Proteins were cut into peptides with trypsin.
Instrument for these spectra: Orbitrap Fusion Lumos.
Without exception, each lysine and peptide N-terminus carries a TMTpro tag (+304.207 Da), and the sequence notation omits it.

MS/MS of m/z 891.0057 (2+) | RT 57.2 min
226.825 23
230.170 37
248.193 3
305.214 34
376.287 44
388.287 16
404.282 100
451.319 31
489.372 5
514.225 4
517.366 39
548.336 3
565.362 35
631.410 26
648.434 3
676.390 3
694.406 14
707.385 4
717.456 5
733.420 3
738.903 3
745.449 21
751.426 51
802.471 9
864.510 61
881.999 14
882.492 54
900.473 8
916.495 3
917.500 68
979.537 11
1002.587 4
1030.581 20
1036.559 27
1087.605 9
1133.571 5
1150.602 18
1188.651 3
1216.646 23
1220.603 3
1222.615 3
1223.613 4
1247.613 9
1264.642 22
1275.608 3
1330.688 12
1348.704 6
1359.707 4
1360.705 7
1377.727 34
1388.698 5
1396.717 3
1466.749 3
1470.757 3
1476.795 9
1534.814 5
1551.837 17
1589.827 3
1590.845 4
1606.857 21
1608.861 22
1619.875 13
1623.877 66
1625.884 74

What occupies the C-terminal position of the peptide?
Residue: lysine (K).

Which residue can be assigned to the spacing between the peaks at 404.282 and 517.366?
Delta = 113.084; match: leucine or isoleucine (L/I) (residue mass 113.084).

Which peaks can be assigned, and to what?
305.21 -> cleaved tag, 376.29 -> a1, 404.28 -> b1, 451.32 -> y1, 489.37 -> a2, 517.37 -> b2, 548.34 -> y2-NH3, 565.36 -> y2, 631.41 -> b3, 676.39 -> y3-H2O, 694.41 -> y3, 717.46 -> a4, 733.42 -> y4-H2O, 745.45 -> b4, 751.43 -> y4, 802.47 -> b5, 864.51 -> y5, 882.00 -> precursor-H2O^2, 882.49 -> precursor-NH3^2, 900.47 -> b6-NH3, 917.50 -> b6, 979.54 -> y6, 1002.59 -> a7, 1030.58 -> b7, 1036.56 -> y7, 1087.61 -> b8, 1133.57 -> y8-NH3, 1150.60 -> y8, 1188.65 -> a9, 1216.65 -> b9, 1247.61 -> y9-NH3, 1264.64 -> y9, 1330.69 -> b10, 1359.71 -> y10-H2O, 1360.71 -> y10-NH3, 1377.73 -> y10

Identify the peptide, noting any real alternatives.
VLNNGDLGENK
Reliability: 0.99